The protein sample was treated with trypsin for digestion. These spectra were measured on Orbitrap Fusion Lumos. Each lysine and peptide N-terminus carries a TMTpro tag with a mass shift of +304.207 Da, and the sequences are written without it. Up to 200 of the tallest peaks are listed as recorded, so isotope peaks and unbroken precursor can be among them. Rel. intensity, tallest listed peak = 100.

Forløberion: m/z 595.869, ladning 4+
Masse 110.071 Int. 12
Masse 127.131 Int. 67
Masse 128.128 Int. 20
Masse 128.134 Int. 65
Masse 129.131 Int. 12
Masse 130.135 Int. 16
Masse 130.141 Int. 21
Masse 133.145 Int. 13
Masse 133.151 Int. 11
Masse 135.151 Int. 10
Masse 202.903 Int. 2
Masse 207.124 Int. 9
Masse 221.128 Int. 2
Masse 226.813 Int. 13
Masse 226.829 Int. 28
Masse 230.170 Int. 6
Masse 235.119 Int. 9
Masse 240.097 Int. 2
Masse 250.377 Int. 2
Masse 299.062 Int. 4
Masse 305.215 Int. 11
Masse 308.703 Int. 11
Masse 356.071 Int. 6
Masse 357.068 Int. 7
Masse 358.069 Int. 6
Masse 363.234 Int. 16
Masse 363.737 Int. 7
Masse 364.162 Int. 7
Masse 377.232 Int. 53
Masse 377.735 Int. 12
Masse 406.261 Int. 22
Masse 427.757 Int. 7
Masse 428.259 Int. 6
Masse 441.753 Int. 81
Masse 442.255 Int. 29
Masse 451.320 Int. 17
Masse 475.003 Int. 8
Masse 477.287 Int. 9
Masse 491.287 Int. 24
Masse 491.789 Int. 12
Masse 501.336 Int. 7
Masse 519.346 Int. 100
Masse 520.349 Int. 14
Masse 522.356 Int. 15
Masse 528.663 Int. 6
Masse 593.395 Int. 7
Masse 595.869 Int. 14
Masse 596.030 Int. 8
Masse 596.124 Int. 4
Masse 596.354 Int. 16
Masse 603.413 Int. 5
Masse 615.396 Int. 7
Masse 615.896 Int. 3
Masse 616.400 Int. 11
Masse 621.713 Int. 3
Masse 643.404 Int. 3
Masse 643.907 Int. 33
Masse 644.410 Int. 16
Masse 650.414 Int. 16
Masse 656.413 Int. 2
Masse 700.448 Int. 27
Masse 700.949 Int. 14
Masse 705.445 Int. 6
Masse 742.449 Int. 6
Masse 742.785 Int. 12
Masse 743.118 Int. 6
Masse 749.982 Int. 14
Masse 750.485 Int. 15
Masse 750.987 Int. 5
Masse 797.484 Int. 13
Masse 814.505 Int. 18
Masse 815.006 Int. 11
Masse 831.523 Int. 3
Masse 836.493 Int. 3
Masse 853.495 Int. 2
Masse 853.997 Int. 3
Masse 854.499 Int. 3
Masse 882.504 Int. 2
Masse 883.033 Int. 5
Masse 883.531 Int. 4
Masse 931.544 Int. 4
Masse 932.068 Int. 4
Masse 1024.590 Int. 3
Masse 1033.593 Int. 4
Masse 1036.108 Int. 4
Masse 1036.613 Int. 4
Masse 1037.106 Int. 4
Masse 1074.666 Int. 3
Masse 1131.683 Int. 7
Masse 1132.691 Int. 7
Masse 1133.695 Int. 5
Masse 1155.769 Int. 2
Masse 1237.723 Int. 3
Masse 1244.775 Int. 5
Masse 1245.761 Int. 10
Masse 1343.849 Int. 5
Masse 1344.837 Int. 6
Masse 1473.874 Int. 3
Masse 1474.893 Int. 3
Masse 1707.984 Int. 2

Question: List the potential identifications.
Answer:
1. TIPHEVIGKFGAAK (0.99)

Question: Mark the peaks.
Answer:
  451.32 y1
  522.36 y2
  593.40 y3
  650.41 y4
  797.48 y5
  615.40 y6++
  643.91 y7++
  700.45 y8++
  749.98 y9++
  814.51 y10++
  883.03 y11++
  406.26 b1
  519.35 b2
  616.40 b3
  377.23 b4++
  882.50 b5
  441.75 b5++
  491.29 b6++
  528.66 b9+++
  501.34 b2-H2O
  854.50 a5
  595.87 p++++
  207.12 int PH-CO
  235.12 int PH
  364.16 int PHE
  603.41 int IGK
  750.49 int IGKF
  110.07 Imm-H
  305.22 cleaved tag
  127.13 tag reporter
  128.13 tag reporter
  128.13 tag reporter
  129.13 tag reporter
  130.14 tag reporter
  130.14 tag reporter
  133.15 tag reporter
  133.15 tag reporter
  135.15 tag reporter
  377.74 b4++ M+1
  442.26 b5++ M+1
  491.79 b6++ M+1
  520.35 b2 M+1
  596.12 p++++ M+1
  615.90 y6++ M+1
  644.41 y7++ M+1
  700.95 y8++ M+1
  815.01 y10++ M+1
  883.53 y11++ M+1

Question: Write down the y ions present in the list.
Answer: y1, y2, y3, y4, y5, y6, y7, y8, y9, y10 and y11.

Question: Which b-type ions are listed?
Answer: b1, b2, b3, b4, b5, b6 and b9.